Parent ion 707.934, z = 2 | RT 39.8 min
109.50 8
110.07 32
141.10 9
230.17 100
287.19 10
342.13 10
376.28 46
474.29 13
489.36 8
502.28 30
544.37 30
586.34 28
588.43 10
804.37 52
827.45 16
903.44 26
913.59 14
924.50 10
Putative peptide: (+229.16)-GNTPLDVIK(+229.16)
Posterior probability: 99%
Modifications: a TMT 6/10/11-plex tag on the N-terminus and a TMT 6/10/11-plex tag on K9; Formula: C58[13C]8H113N13[15N]2O18; Monoisotopic mass: 1413.8597 Da; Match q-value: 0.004; Cleavage: one end was not made by the enzyme
Fragment annotation:
y1 +K(+229.16): 376.28
y2 +I: 489.36
y3 +V: 588.43
y6 +PLD: 913.59
b1 +(+229.16)-G: 287.19
b3 +NT: 502.28
b6 +PLD: 827.45
a3: 474.29
whole tag: 230.17

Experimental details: The sample was taken from Danio rerio. Sample details: material: liver; time: 21 days exposure. The proteins underwent trypsin digestion. Instrument = Q Exactive.